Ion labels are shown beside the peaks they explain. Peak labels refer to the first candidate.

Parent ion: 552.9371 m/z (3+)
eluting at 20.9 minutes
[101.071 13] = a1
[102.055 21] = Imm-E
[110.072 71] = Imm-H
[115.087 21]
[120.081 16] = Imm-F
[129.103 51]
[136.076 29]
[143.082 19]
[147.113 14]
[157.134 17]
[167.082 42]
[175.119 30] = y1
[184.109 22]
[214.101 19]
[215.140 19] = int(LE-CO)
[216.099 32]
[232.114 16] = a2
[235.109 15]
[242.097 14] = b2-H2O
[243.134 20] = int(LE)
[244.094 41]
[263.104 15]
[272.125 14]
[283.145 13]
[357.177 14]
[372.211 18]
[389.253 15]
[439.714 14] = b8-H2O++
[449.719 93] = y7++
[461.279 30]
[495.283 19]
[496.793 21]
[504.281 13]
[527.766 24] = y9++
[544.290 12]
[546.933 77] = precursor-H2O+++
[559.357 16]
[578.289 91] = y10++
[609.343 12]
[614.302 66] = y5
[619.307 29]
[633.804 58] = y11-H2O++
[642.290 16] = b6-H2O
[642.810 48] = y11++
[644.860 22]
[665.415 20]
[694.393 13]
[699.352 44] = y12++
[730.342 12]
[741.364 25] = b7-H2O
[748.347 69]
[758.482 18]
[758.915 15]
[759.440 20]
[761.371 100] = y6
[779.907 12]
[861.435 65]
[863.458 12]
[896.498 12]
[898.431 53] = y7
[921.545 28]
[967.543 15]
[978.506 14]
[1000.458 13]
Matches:
#1 QMLETGVHFGH(+15.99)QTR (confidence 70%)
Measured neutral mass: 1655.789 Da

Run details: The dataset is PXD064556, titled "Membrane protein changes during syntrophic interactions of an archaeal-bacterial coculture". The study's record names Nitratidesulfovibrio vulgaris str. Hildenborough and Methanococcus maripaludis S2. Recorded for this sample: material: whole cells; medium: CCMA medium, anaerobic, 37 °C; time: stationary phase. The peptides come from proteins digested with trypsin. Instrument = Orbitrap Exploris 480; fragmentation = HCD.